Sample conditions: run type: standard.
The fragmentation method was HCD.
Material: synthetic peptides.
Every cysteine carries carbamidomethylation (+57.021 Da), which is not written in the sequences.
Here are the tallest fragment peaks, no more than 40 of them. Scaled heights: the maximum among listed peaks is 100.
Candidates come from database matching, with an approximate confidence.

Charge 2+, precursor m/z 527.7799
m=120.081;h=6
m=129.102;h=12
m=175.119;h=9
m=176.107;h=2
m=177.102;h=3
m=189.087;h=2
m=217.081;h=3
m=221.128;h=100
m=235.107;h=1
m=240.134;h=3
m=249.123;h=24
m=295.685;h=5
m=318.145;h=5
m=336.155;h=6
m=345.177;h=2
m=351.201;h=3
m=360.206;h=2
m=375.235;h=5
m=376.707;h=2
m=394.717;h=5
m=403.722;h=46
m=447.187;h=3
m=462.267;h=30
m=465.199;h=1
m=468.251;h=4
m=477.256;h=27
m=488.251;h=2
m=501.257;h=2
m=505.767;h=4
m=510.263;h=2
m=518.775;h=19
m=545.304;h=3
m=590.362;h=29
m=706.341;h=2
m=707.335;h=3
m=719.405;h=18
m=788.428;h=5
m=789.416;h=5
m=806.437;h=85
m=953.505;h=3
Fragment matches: 221.128 a2, 806.437 y7, 403.722 y7++, 462.267 y4, 590.362 y5, 477.256 y8++, 249.123 b2, 518.775 p-H2O++, 719.405 y6, 175.119 y1, 120.081 immonium F, 336.155 b3, 788.428 y7-H2O, 375.235 y3, 789.416 y7-NH3, 318.145 b3-H2O, 394.717 y7-H2O++, 295.685 y5++, 468.251 y8-H2O++, 217.081 internal SE, 447.187 b4-H2O, 953.505 y8, 351.201 y6-H2O++, 189.087 internal SE-CO, 360.206 y6++, 345.177 internal SEK, 465.199 b4, 235.107 internal FS
Candidates: {"TFSEKSSLR": 0.99}
Modifications: none; Molecular formula: C45H75N13O16; Error: -0.2 ppm; Precursor neutral mass: 1053.545 Da; Order not fixed by the main ion series: S7-L8